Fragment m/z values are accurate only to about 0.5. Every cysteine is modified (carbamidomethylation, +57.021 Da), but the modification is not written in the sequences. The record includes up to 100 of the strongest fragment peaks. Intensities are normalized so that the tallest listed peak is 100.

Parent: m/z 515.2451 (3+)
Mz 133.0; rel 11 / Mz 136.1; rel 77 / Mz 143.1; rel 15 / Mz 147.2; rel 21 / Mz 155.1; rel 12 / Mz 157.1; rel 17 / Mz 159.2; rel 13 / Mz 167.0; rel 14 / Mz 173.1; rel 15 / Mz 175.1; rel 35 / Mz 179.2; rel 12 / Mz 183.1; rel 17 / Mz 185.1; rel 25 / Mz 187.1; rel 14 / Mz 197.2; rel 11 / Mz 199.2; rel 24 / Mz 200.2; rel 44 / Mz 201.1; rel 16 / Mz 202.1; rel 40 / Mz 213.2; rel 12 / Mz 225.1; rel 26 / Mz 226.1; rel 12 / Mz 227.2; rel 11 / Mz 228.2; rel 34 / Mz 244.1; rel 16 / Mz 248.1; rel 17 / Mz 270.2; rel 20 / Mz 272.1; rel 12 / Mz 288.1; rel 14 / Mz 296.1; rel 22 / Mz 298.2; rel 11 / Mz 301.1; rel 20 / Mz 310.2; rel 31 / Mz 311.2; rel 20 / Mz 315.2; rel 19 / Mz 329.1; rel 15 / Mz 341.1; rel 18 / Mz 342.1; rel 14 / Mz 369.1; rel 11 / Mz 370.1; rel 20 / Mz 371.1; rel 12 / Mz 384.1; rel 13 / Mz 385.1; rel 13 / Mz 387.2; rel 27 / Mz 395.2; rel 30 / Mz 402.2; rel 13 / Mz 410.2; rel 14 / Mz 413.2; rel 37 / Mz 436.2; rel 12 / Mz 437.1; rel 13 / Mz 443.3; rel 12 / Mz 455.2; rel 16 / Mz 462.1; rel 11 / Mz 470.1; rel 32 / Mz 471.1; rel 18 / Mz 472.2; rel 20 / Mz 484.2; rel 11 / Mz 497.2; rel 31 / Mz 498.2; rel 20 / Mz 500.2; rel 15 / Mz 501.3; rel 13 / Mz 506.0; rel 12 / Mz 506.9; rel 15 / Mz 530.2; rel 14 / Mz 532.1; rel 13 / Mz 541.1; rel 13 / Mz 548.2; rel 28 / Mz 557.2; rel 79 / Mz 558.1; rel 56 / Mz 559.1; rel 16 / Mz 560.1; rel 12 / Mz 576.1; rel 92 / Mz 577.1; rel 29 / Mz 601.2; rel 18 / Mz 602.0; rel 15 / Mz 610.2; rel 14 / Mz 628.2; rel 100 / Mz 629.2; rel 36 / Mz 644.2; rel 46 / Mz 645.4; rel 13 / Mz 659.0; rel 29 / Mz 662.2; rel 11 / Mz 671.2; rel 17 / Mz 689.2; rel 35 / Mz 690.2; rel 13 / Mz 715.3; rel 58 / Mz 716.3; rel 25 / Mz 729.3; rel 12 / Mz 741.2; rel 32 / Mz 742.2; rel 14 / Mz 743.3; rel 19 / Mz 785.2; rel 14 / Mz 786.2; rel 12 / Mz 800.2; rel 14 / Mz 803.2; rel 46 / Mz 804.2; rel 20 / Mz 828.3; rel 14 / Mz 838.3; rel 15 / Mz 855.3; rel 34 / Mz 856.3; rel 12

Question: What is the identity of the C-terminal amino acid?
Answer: Lysine (K).

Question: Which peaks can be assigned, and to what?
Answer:
136.1 Imm-Y
310.2 y2+
402.2 b7++
413.2 b4+
470.1 y3+
557.2 y4+
576.1 b5+
577.1 b5+ iso1
628.2 y5+
629.2 y5+ iso1
689.2 b6+
690.2 b6+ iso1
741.2 y6+
742.2 y6+ iso1
803.2 b7+
804.2 b7+ iso1
855.3 y7+
856.3 y7+ iso1

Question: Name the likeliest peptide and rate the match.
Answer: {"HSSTYINIASCYK": "very strong, 99%"}

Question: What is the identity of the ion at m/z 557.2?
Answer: mz=557.2; ion=y4+; description=the last 4 residues (SCYK), charge 1+